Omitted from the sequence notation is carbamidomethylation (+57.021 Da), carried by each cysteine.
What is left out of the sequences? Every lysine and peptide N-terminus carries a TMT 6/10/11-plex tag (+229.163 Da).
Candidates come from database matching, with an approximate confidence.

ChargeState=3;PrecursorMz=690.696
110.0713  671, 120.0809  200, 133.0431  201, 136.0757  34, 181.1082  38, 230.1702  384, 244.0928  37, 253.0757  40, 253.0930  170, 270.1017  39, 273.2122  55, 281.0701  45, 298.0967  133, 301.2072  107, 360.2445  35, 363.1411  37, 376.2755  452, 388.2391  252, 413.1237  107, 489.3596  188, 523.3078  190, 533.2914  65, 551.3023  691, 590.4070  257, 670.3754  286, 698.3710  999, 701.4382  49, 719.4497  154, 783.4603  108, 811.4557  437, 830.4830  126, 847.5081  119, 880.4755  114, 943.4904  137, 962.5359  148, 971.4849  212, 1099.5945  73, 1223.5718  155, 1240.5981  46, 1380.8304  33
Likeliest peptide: ASYFICHDQETIK
Assignment confidence: high, 99%
Mods: only the fixed ones
Formula: C87[13C]8H146N20[15N]2O27S
Bonds covered: 12 of 12
Protein's organism: Homo sapiens
Order not shown by the fragments: none
What each peak is: immonium H = 110.0713; immonium F = 120.0809; immonium C(cam) = 133.0431; immonium Y = 136.0757; cleaved tag = 230.1702; internal DQ = 244.0928; internal HD = 253.0930; internal CH-CO = 270.1017; a1 = 273.2122; internal CH = 298.0967; b1 = 301.2072; a2 = 360.2445; y1 = 376.2755; b2 = 388.2391; internal CHD = 413.1237; y2 = 489.3596; a3 = 523.3078; b3-H2O = 533.2914; b3 = 551.3023; y3 = 590.4070; a4 = 670.3754; b4 = 698.3710; y4-H2O = 701.4382; y4 = 719.4497; a5 = 783.4603; b5 = 811.4557; y5-NH3 = 830.4830; y5 = 847.5081; a6 = 943.4904; y6 = 962.5359; b6 = 971.4849; y7 = 1099.5945; b8 = 1223.5718

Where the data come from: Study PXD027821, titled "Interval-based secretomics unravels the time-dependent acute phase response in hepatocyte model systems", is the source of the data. Material from Homo sapiens was analysed. The sample: material: secretome (cell culture supernatant). The peptides come from proteins digested with trypsin. The peptides were measured on Q Exactive.